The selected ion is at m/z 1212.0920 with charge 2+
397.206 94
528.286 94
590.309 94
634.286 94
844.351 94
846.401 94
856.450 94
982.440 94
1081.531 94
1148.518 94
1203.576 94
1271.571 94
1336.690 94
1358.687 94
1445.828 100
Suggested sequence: KPTPTTETC[Carbamidomethyl]AIAAVSAAYEQDAK
Match confidence: 0.60
Also possible: another sequence or form [0.40]
Explained peaks: 982.440 [y9], 1081.531 [y10], 1336.690 [y13], 856.450 [b8], 1203.576 [prec-NH3 2+], 397.206 [internal-PTPT]

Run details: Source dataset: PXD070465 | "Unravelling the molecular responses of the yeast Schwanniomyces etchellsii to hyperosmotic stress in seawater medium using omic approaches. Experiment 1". Sample details: organism: Schwanniomyces etchellsii; strain: CECT 11406; material: yeast cells. Enzymatic digestion was performed using trypsin. Data acquired on TripleTOF 6600+.